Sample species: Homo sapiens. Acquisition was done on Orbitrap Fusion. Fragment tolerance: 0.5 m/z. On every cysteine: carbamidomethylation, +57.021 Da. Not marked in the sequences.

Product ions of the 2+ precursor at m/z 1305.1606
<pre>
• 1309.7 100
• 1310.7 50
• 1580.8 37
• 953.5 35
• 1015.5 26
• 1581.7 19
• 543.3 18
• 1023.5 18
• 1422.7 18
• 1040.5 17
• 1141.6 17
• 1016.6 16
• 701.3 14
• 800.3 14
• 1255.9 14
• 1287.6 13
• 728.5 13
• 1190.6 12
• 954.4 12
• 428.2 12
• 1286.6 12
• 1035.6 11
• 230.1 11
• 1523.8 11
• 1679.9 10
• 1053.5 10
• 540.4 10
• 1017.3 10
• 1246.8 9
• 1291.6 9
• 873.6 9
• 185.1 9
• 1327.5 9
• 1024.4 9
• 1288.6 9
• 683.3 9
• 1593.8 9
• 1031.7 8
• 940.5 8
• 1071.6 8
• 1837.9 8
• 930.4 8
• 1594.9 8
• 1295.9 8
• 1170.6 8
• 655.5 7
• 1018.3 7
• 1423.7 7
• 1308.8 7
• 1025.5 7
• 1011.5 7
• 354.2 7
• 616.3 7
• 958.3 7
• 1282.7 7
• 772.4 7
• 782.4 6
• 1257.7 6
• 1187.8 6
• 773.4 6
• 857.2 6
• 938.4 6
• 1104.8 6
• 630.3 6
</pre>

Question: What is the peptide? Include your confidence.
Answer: TQPSSGVDSAVGTLPATSPQSTSVQAK[+8.0142] (very strong)

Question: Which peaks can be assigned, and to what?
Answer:
* 354.2 = y3
* 540.4 = y5
* 728.5 = y7
* 953.5 = y9
* 1040.5 = y10
* 1141.6 = y11
* 1309.7 = y13
* 655.5 = y13(2+)
* 1422.7 = y14
* 1523.8 = y15
* 1580.8 = y16
* 1679.9 = y17
* 1837.9 = y19
* 1190.6 = y25(2+)
* 230.1 = b2
* 772.4 = b8
* 930.4 = b10
* 1023.5 = y10-NH3
* 1291.6 = y13-H2O
* 1011.5 = b11-H2O
* 1170.6 = b13-NH3
* 1282.7 = b14-H2O
* 954.4 = y9+i
* 1024.4 = y10-NH3+i
* 1310.7 = y13+i
* 1423.7 = y14+i
* 1581.7 = y16+i

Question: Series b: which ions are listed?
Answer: b2, b8 and b10.

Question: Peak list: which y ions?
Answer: y3, y5, y7, y9, y10, y11, y13, y14, y15, y16, y17, y19 and y25.

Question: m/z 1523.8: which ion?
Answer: m/z 1523.8 is labelled y15, which refers to the last 15 residues (TLPATSPQSTSVQAK), charge 1+.